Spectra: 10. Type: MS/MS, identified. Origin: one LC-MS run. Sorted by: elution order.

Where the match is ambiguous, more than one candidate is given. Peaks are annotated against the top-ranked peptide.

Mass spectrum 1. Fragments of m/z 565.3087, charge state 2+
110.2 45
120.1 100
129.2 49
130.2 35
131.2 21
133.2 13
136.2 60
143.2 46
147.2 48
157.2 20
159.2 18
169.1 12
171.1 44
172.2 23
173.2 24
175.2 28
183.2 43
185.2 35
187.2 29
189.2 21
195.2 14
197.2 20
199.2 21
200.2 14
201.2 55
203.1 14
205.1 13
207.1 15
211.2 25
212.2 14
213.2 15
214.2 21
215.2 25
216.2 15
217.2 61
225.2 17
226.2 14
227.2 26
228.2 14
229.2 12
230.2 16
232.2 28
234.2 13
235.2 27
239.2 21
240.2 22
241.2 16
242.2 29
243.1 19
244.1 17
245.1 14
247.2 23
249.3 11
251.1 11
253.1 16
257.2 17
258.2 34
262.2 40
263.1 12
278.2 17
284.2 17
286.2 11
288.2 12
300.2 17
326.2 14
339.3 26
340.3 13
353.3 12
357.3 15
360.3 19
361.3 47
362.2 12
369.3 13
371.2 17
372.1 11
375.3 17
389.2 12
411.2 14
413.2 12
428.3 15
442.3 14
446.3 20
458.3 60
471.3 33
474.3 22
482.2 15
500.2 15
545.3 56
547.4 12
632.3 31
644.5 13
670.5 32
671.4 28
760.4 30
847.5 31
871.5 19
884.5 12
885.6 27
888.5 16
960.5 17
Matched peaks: 129.2 -> y1-H2O+, 147.2 -> y1+, 201.2 -> a2+, 211.2 -> b2-H2O+, 262.2 -> y2+, 339.3 -> b3-H2O+, 357.3 -> b3+, 361.3 -> y3+, 362.2 -> y3+ M+1, 458.3 -> a4+, 474.3 -> y4+, 545.3 -> y5+, 644.5 -> y6+
First choice: EVQEVAIVDK [90%]
Mods: none | Formula: C49H84N12O18 | Precursor mass error: +0.2 ppm | Order not fixed by the main ion series: E1-Q3

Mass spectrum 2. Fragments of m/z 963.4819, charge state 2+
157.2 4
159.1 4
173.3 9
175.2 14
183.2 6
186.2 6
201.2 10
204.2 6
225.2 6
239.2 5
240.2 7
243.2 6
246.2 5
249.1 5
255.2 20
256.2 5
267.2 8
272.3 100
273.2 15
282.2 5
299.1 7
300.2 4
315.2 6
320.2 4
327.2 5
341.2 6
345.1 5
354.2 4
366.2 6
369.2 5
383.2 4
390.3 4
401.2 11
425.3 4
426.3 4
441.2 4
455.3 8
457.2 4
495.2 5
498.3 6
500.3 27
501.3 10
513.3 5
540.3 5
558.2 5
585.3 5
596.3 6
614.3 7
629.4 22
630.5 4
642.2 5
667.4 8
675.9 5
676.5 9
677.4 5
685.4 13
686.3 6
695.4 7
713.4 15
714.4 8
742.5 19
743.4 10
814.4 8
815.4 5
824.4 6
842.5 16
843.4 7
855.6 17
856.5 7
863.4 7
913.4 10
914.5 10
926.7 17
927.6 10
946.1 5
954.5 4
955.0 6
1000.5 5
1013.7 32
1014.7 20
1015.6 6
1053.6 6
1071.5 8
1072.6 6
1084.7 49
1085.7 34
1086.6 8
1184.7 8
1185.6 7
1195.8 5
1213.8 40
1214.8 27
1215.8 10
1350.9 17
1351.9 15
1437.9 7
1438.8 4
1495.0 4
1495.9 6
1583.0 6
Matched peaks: 157.2 -> y1-H2O+, 173.3 -> a2+, 175.2 -> y1+, 183.2 -> b2-H2O+, 201.2 -> b2+, 240.2 -> b3-H2O+, 255.2 -> y2-NH3+, 272.3 -> y2+, 327.2 -> b4-H2O+, 345.1 -> b4+, 383.2 -> y3-H2O+, 401.2 -> y3+, 500.3 -> y4+, 501.3 -> y4+ M+1, 629.4 -> y5+, 630.5 -> y5+ M+1, 675.9 -> y12++, 685.4 -> a8+, 695.4 -> b8-H2O+, 713.4 -> b8+, 714.4 -> b8+ M+1, 742.5 -> y6+, 743.4 -> y6+ M+1, 814.4 -> a9+, 824.4 -> b9-H2O+, 842.5 -> b9+, 843.4 -> b9+ M+1, 855.6 -> y7+, 856.5 -> y7+ M+1, 913.4 -> b10+, 926.7 -> y8+, 927.6 -> y8+ M+1, 954.5 -> parent-H2O++, 1000.5 -> b11+, 1013.7 -> y9+, 1014.7 -> y9+ M+1, 1053.6 -> b12-H2O+, 1071.5 -> b12+, 1072.6 -> b12+ M+1, 1084.7 -> y10+, 1085.7 -> y10+ M+1, 1184.7 -> b13+, 1185.6 -> b13+ M+1, 1195.8 -> y11-H2O+, 1213.8 -> y11+, 1214.8 -> y11+ M+1, 1350.9 -> y12+, 1351.9 -> y12+ M+1, 1437.9 -> y13+, 1438.8 -> y13+ M+1, 1495.0 -> y14+
First choice: VTGSSGSHEASAIIEVEPR [99%]
Mods: none | Formula: C80H132N24O31 | Precursor mass error: +0.1 ppm | Order not fixed by the main ion series: V1-T2, G3-S4

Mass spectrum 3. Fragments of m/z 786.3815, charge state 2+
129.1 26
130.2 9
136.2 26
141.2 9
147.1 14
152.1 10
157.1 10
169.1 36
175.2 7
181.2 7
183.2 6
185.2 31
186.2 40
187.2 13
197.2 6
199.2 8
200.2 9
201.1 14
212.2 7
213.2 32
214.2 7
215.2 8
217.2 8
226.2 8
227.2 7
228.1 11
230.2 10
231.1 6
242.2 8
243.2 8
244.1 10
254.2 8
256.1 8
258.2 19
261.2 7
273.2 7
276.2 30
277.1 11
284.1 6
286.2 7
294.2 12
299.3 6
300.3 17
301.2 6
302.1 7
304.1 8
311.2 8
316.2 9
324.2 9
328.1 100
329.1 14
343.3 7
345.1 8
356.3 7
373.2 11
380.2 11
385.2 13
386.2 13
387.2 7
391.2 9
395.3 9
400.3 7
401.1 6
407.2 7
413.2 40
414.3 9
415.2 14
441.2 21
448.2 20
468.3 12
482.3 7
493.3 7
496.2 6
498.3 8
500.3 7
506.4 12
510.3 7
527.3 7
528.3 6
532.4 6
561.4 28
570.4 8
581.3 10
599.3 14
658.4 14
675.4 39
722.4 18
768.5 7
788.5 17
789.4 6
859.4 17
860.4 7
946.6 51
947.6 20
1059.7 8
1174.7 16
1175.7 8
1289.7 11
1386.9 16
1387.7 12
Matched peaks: 129.1 -> y1-H2O+, 147.1 -> y1+, 169.1 -> b2-NH3+, 186.2 -> b2+, 276.2 -> y2+, 373.2 -> y3-H2O+, 380.2 -> b4-H2O+, 391.2 -> y3+, 448.2 -> y4+, 496.2 -> b5-NH3+, 561.4 -> y5+, 658.4 -> y6-NH3+, 675.4 -> y6+, 788.5 -> y7+, 789.4 -> y7+ M+1, 859.4 -> y8+, 860.4 -> y8+ M+1, 946.6 -> y9+, 947.6 -> y9+ M+1, 1059.7 -> y10+, 1174.7 -> y11+, 1175.7 -> y11+ M+1, 1289.7 -> y12+, 1386.9 -> y13+, 1387.7 -> y13+ M+1
First choice: GQPDDISAINLGDEK [99%]
Mods: none | Formula: C65H106N18O27 | Precursor mass error: +0.6 ppm | Order not fixed by the main ion series: G1-Q2

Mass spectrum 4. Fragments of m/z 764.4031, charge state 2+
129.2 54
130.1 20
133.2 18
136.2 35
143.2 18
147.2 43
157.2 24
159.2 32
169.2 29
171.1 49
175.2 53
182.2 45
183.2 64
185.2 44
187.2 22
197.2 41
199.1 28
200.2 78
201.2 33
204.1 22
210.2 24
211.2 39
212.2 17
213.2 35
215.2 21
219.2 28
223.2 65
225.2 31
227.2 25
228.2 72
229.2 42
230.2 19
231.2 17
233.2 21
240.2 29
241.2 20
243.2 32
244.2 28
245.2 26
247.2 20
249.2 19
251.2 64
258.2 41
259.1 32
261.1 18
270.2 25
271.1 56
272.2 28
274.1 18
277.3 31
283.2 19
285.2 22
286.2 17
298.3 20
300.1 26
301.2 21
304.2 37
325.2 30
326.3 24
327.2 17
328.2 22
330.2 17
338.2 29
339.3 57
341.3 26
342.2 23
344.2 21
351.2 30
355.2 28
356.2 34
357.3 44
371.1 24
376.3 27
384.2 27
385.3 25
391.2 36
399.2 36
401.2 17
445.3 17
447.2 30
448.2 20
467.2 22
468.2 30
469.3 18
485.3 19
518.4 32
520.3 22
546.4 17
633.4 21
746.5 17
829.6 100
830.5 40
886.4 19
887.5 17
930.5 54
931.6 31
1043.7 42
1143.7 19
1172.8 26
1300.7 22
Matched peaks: 157.2 -> y1-H2O+, 175.2 -> y1+, 200.2 -> a2+, 210.2 -> b2-H2O+, 211.2 -> b2-NH3+, 228.2 -> b2+, 328.2 -> a3+, 338.2 -> b3-H2O+, 339.3 -> b3-NH3+, 356.2 -> b3+, 391.2 -> y3+, 467.2 -> b4-H2O+, 468.2 -> b4-NH3+, 485.3 -> b4+, 520.3 -> y4+, 633.4 -> y5+, 829.6 -> y7+, 830.5 -> y7+ M+1, 930.5 -> y8+, 931.6 -> y8+ M+1, 1043.7 -> y9+, 1172.8 -> y10+, 1300.7 -> y11+
First choice: QVQELTPVLETDR [99%]
Mods: none | Formula: C65H110N18O24 | Precursor mass error: -1.6 ppm | Order not fixed by the main ion series: Q1-V2, P7-V8, T11-D12

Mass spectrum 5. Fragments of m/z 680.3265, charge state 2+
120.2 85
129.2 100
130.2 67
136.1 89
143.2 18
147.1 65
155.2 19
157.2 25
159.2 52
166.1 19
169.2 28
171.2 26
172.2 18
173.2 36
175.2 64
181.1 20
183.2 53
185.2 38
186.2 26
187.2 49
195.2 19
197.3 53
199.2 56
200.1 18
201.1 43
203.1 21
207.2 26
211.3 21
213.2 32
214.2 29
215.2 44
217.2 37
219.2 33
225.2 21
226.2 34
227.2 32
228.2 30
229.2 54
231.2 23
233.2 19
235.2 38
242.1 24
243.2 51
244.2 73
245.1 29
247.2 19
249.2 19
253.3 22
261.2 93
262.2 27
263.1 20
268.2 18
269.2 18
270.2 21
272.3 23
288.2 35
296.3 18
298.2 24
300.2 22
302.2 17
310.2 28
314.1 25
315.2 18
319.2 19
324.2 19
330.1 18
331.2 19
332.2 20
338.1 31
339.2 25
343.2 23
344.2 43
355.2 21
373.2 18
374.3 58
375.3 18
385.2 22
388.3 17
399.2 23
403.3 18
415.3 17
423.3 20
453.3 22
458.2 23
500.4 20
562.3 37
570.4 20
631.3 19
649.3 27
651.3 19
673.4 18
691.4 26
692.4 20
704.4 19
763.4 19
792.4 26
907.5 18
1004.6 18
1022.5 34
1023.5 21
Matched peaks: 129.2 -> y1-H2O+, 147.1 -> y1+, 197.3 -> a2+, 207.2 -> b2-H2O+, 225.2 -> b2+, 243.2 -> y2-H2O+, 261.2 -> y2+, 310.2 -> a3+, 338.1 -> b3+, 374.3 -> y3+, 375.3 -> y3+ M+1, 453.3 -> b4+, 562.3 -> y5+, 651.3 -> b6-H2O+, 691.4 -> y6+, 792.4 -> y7+, 907.5 -> y8+, 1022.5 -> y9+, 1023.5 -> y9+ M+1
First choice: (pyro)-QIIDDTEGMLNK [99%]
Mods: cyclisation to pyroglutamate on the N-terminus | Formula: C57H94N14O22S | Precursor mass error: -0.2 ppm | Order not fixed by the main ion series: Q1-I2, G8-M9

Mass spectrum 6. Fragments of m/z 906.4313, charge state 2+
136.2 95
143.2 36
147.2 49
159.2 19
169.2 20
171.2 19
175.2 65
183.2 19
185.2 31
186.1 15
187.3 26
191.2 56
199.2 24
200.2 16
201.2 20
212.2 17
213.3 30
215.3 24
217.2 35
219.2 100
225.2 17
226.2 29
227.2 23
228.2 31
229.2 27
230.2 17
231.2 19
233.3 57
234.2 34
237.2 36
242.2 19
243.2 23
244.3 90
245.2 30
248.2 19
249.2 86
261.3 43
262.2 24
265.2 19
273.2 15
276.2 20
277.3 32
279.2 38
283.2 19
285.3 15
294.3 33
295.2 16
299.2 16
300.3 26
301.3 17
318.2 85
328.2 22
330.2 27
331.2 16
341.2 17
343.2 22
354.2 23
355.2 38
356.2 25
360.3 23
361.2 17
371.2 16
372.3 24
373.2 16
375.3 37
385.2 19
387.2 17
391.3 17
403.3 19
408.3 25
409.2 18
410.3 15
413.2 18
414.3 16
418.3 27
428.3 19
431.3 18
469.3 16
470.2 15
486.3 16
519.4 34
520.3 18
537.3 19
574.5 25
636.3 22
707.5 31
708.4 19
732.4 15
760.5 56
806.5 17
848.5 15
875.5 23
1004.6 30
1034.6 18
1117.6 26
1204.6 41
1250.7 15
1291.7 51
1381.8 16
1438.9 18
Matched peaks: 147.2 -> y1+, 191.2 -> a2+, 201.2 -> b2-H2O+, 219.2 -> b2+, 226.2 -> y2-H2O+, 244.3 -> y2+, 300.3 -> b3-H2O+, 318.2 -> b3+, 354.2 -> y3-H2O+, 372.3 -> y3+, 403.3 -> a4+, 413.2 -> b4-H2O+, 431.3 -> b4+, 519.4 -> y4+, 760.5 -> b7-H2O+, 848.5 -> y7+, 1034.6 -> y9+, 1117.6 -> y10-H2O+, 1250.7 -> y11+, 1381.8 -> y12+
First choice: SMVLMDTGESEIFQPK [99%]
Mods: none | Formula: C78H126N18O27S2 | Precursor mass error: -0.0 ppm | Order not fixed by the main ion series: S1-M2, D6-T7, G8-E9, S10-I12

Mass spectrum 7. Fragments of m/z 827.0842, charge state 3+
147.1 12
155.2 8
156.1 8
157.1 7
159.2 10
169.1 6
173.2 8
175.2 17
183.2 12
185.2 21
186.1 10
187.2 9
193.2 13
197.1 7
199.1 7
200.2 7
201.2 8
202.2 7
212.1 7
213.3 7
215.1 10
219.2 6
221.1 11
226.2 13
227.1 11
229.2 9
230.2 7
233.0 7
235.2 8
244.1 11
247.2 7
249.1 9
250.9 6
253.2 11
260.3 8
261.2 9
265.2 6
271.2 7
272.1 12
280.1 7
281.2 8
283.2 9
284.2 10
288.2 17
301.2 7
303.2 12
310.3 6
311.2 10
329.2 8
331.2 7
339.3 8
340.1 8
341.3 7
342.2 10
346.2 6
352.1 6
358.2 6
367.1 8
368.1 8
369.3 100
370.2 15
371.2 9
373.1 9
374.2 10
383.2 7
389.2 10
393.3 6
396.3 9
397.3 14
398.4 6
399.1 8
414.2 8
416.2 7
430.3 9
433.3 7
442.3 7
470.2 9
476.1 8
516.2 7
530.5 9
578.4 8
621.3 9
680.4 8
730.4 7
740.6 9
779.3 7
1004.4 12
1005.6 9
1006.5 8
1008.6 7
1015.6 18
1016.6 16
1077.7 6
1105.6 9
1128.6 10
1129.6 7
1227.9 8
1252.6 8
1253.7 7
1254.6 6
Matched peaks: 175.2 -> y1+, 185.2 -> y3++, 265.2 -> a2+, 272.1 -> y2+, 311.2 -> y5++, 369.3 -> y3+, 370.2 -> y3+ M+1, 374.2 -> b3-H2O+, 621.3 -> y5+, 1004.4 -> y8+, 1005.6 -> y8+ M+1, 1015.6 -> b8+, 1105.6 -> y9+, 1128.6 -> b9+, 1129.6 -> b9+ M+1, 1252.6 -> y10+, 1253.7 -> y10+ M+1
First choice: EYVRPLQELVFTGYYHDPPR [90%]
Mods: none | Formula: C116H167N29O32 | Precursor mass error: -1.0 ppm | Order not fixed by the main ion series: E1-E8, G13-Y15, H16-D17

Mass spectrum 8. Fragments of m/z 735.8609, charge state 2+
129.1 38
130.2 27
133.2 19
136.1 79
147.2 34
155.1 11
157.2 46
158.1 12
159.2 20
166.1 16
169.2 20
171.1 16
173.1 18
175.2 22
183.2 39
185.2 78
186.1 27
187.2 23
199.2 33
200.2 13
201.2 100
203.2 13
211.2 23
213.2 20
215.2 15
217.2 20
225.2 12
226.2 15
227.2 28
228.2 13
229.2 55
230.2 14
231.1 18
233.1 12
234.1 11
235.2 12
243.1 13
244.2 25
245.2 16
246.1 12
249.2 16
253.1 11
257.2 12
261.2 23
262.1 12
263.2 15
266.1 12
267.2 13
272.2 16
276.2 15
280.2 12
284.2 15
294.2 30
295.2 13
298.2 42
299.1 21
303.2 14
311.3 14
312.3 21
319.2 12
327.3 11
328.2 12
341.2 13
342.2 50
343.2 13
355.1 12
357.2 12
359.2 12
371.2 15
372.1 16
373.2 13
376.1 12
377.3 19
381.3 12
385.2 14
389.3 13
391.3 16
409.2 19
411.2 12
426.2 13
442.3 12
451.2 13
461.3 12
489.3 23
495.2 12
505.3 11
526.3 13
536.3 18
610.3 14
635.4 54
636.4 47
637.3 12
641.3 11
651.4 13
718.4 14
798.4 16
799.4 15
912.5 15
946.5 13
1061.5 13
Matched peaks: 129.1 -> y1-H2O+, 136.1 -> Imm-Y, 147.2 -> y1+, 157.2 -> a2+, 185.2 -> b2+, 276.2 -> y2-H2O+, 280.2 -> b3-H2O+, 294.2 -> y2+, 298.2 -> b3+, 409.2 -> y3+, 411.2 -> b4+, 526.3 -> b5+, 635.4 -> y5+, 798.4 -> y6+
First choice: SPIIDFYPEDFK [99%]
Mods: none | Formula: C71H99N13O21 | Precursor mass error: -0.4 ppm | Order not fixed by the main ion series: S1-P2, P8-E9

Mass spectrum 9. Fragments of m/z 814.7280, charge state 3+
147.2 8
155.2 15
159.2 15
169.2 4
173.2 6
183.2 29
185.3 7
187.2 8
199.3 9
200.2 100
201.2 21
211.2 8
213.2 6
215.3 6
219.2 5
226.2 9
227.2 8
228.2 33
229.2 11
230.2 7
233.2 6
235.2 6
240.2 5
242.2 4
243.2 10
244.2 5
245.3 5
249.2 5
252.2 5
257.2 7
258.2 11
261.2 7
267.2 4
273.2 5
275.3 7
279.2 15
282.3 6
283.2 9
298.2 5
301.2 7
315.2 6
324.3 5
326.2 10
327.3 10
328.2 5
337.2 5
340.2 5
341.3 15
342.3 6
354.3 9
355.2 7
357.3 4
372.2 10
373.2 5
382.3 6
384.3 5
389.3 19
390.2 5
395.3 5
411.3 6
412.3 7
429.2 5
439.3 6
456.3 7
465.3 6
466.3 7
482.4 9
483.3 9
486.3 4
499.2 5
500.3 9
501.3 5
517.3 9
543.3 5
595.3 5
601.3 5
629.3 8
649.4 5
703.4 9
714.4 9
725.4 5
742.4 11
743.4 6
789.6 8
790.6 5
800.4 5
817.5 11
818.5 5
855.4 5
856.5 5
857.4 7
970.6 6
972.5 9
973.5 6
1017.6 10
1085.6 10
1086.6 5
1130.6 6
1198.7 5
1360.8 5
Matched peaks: 147.2 -> y1+, 159.2 -> Imm-W, 200.2 -> a2+, 211.2 -> b2-NH3+, 228.2 -> b2+, 258.2 -> y2-NH3+, 275.3 -> y2+, 324.3 -> b3-NH3+, 341.3 -> b3+, 389.3 -> y3+, 390.2 -> y3+ M+1, 439.3 -> b4-NH3+, 456.3 -> b4+, 500.3 -> y4-NH3+, 517.3 -> y4+, 703.4 -> y5+, 800.4 -> y6-NH3+, 817.5 -> y6+, 818.5 -> y6+ M+1, 1017.6 -> y8+, 1130.6 -> y9+, 1360.8 -> y11+
First choice: NLIDFDNHLDDISLNWQNQK [99%]
Mods: none | Formula: C107H160N30O36 | Precursor mass error: +0.4 ppm | Order not fixed by the main ion series: N1-L2, F5-L9, S13-L14

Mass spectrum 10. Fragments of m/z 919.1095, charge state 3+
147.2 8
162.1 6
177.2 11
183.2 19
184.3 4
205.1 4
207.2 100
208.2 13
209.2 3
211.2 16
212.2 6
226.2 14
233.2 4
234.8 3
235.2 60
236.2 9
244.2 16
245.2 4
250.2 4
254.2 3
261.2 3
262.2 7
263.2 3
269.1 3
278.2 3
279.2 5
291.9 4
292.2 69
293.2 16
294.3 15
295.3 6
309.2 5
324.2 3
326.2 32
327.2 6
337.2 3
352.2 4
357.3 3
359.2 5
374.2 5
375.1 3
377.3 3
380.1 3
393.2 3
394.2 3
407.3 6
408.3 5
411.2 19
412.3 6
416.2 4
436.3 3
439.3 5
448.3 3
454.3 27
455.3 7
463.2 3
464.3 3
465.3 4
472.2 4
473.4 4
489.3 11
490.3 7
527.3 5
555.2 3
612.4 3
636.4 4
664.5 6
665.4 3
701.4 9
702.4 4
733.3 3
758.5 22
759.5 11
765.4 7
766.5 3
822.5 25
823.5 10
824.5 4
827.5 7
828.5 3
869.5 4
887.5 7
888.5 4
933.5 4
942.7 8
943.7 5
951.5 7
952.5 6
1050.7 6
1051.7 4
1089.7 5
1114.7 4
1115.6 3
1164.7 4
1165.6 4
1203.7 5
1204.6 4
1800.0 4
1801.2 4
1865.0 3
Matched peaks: 147.2 -> y1+, 207.2 -> a2+, 235.2 -> b2+, 292.2 -> b3+, 294.3 -> y2+, 407.3 -> y3+, 411.2 -> a4+, 439.3 -> b4+, 765.4 -> y6+, 766.5 -> y6+ M+1, 822.5 -> y7+, 823.5 -> y7+ M+1, 827.5 -> y13++, 933.5 -> y8-H2O+, 951.5 -> y8+, 1114.7 -> y9+, 1115.6 -> y9+ M+1
First choice: SFGFPLDKPLYDFNYEGPNM(ox)LFK [99%]
Mods: oxidation on M20 | Formula: C132H183N27O36S | Precursor mass error: +1.0 ppm | Order not fixed by the main ion series: S1-F2, P5-L10, Y11-N14, P18-M20

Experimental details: Derived from Apis mellifera. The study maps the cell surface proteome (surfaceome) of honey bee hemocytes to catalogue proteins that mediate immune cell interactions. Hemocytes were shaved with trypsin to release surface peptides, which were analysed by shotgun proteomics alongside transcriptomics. Recorded for this sample: material: hemocytes; extract: cell-surface tryptic shaving peptides. Proteins were digested with trypsin. Mass spectrometer Orbitrap Exploris 240, fragmentation HCD. Expect fragment mass errors of up to 0.5 m/z.